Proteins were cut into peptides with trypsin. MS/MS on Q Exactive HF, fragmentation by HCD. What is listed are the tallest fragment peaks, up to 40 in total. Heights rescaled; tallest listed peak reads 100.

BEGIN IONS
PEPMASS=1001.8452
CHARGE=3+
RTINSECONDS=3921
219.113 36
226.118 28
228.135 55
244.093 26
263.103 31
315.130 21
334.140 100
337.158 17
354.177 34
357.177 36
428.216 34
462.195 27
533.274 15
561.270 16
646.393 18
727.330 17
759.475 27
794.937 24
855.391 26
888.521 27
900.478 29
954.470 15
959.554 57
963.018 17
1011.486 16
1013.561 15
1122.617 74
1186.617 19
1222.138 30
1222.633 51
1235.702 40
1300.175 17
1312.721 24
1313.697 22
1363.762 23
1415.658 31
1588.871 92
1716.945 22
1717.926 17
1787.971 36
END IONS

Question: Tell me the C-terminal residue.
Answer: Lysine, i.e. K.

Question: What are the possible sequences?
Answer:
1. AFDAGVANFWHAQPQQLYAELTRLEK (0.99)

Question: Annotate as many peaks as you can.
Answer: 646.393 = y5 | 759.475 = y6 | 888.521 = y7 | 959.554 = y8 | 1122.617 = y9 | 1235.702 = y10 | 1363.762 = y11 | 1588.871 = y13 | 794.937 = y13²⁺ | 1716.945 = y14 | 1787.971 = y15 | 963.018 = y16²⁺ | 1186.617 = y19²⁺ | 1222.138 = y20²⁺ | 1300.175 = y22²⁺ | 219.113 = b2 | 334.140 = b3 | 462.195 = b5 | 561.270 = b6 | 1415.658 = b13 | 533.274 = a6 | 226.118 = QP internal | 228.135 = AGV internal | 244.093 = DAG internal | 263.103 = FD internal | 354.177 = QPQ internal | 1222.633 = y20²⁺ M+1